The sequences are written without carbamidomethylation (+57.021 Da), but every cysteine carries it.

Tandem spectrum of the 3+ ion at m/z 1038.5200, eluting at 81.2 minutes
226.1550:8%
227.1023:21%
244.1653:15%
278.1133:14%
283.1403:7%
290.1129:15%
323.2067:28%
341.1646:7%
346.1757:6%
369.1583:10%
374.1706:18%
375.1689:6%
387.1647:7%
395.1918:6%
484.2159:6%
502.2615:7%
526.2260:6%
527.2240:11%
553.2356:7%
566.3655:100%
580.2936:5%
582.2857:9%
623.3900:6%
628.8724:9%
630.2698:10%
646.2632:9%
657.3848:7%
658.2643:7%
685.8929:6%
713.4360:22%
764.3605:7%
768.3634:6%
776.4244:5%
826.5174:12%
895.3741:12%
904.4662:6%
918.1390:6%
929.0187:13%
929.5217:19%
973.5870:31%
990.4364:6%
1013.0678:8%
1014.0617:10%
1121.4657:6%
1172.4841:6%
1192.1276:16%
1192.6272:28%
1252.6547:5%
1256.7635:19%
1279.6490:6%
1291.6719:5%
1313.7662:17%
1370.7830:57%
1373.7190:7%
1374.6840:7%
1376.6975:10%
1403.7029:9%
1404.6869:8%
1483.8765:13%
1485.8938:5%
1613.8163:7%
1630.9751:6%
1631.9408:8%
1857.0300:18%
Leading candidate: [Acetyl]-KYGPPCPSCPAPEFLGGPSVFLFPPKPK
Chance of being right: 90%
Error: -5.5 ppm
Explained intensity: 54%
Species: Homo sapiens
Residues whose order the peaks leave open: K1-C9, P10-A11, P12-F14, P18-V20, P24-K26, P27-K28
Matched peaks:
226.1550:8% = y2-H2O
227.1023:21% = PE internal
244.1653:15% = y2
278.1133:14% = unassigned
283.1403:7% = unassigned
290.1129:15% = unassigned
323.2067:28% = PPK internal
341.1646:7% = unassigned
346.1757:6% = unassigned
369.1583:10% = unassigned
374.1706:18% = b3-NH3
375.1689:6% = unassigned
387.1647:7% = unassigned
395.1918:6% = PAPE internal
484.2159:6% = unassigned
502.2615:7% = unassigned
526.2260:6% = unassigned
527.2240:11% = unassigned
553.2356:7% = unassigned
566.3655:100% = y5
580.2936:5% = unassigned
582.2857:9% = unassigned
623.3900:6% = unassigned
628.8724:9% = y11 2+
630.2698:10% = unassigned
646.2632:9% = unassigned
657.3848:7% = y12 2+
658.2643:7% = unassigned
685.8929:6% = y13 2+
713.4360:22% = y6
764.3605:7% = unassigned
768.3634:6% = unassigned
776.4244:5% = unassigned
826.5174:12% = y7
895.3741:12% = unassigned
904.4662:6% = unassigned
918.1390:6% = unassigned
929.0187:13% = y17 2+
929.5217:19% = y17 2+ isotope
973.5870:31% = y8
990.4364:6% = unassigned
1013.0678:8% = y19 2+
1014.0617:10% = unassigned
1121.4657:6% = unassigned
1172.4841:6% = unassigned
1192.1276:16% = unassigned
1192.6272:28% = unassigned
1252.6547:5% = unassigned
1256.7635:19% = unassigned
1279.6490:6% = unassigned
1291.6719:5% = unassigned
1313.7662:17% = y12
1370.7830:57% = y13
1373.7190:7% = unassigned
1374.6840:7% = unassigned
1376.6975:10% = unassigned
1403.7029:9% = unassigned
1404.6869:8% = unassigned
1483.8765:13% = y14
1485.8938:5% = unassigned
1613.8163:7% = unassigned
1630.9751:6% = unassigned
1631.9408:8% = unassigned
1857.0300:18% = y17

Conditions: The analysed material came from Homo sapiens. Experimental condition: material: serum antibodies; clinical group: pemphigus; extract: desmoglein affinity-purified (bound) fraction; method: LC-MS/MS, Q Exactive Plus. Ions fragmented via HCD.